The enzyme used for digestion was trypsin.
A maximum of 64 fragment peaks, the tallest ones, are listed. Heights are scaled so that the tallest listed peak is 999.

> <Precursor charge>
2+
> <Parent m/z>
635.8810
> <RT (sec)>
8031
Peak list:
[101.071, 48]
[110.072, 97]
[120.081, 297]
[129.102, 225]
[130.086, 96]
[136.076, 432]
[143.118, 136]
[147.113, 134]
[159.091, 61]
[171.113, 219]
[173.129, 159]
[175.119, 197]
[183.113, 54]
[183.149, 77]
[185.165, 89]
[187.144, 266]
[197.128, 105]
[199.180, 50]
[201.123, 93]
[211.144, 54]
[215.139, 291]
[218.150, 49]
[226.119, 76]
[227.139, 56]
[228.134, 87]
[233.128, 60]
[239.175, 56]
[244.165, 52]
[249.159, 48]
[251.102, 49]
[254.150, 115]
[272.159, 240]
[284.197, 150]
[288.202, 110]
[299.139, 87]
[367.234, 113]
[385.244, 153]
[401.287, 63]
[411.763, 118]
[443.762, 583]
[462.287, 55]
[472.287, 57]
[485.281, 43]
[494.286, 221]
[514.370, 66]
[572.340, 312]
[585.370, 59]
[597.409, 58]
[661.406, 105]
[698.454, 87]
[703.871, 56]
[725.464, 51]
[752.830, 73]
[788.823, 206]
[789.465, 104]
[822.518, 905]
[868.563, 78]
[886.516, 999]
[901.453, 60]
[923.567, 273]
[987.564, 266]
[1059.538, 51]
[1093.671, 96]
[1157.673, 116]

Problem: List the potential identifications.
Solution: {"IGITPQM[+15.9949]LILR": 0.99}

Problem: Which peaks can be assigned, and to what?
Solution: 101.071 imm. Q | 143.118 a2 | 171.113 b2 | 175.119 y1 | 254.150 internal GIT-H2O | 272.159 internal GIT | 284.197 b3 | 288.202 y2 | 367.234 b4-H2O | 385.244 b4 | 401.287 y3 | 411.763 y7-CH4SO(2+) | 443.762 y7(2+) | 462.287 y8-CH4SO(2+) | 485.281 y8-H2O(2+) | 494.286 y8(2+) | 514.370 y4 | 597.409 y5-CH4SO | 661.406 y5 | 725.464 y6-CH4SO | 789.465 y6 | 822.518 y7-CH4SO | 886.516 y7 | 923.567 y8-CH4SO | 987.564 y8 | 1093.671 y10-CH4SO | 1157.673 y10

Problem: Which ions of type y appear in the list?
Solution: y1, y2, y3, y4, y5, y6, y7, y8 and y10.